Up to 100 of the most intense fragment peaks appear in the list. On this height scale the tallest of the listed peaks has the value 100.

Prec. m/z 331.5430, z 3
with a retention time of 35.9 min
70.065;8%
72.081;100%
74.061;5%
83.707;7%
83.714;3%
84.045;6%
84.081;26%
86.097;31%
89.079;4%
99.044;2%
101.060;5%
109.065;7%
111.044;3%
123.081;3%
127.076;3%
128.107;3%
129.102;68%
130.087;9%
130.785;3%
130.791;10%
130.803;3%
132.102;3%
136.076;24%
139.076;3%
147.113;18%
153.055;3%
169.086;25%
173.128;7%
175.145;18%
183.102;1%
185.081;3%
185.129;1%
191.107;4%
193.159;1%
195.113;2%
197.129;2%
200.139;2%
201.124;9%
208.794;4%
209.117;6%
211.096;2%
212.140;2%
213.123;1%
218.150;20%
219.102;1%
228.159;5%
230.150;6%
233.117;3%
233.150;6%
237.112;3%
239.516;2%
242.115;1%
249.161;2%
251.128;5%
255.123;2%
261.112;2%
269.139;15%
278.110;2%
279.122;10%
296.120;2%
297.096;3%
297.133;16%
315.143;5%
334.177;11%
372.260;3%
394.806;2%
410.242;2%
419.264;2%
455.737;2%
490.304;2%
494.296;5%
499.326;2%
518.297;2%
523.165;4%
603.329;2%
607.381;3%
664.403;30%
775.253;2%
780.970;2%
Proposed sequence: VTKGLYIAK
Match confidence: 0.99
Modifications: none
Theoretical neutral mass: 991.6066 Da
Mass error: +0.6 ppm
Intensity explained: 59%
Backbone bonds with an ion: 6 of 8
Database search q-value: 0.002
Residues whose order the peaks leave open: V1-T2, Y6-I7
Assignments:
72.08,immonium V
129.10,y1-H2O
86.10,immonium L/I
664.40,y6
84.08,immonium K-NH3
136.08,immonium Y
218.15,y2
147.11,y1
334.18,internal-GLY
130.09,y1-NH3
201.12,b2
173.13,a2
230.15,internal-TK
494.30,y4
74.06,y1 2+
607.38,y5
212.14,internal-TK-H2O
200.14,y2-H2O
499.33,b5
185.13,internal-IA

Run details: Taxon: Homo sapiens. Sample conditions: material: leukemic blasts; clinical group: acute myeloid leukemia; extract: MHC class I peptides. Digestion enzyme: none used. Data acquired on Q Exactive HF.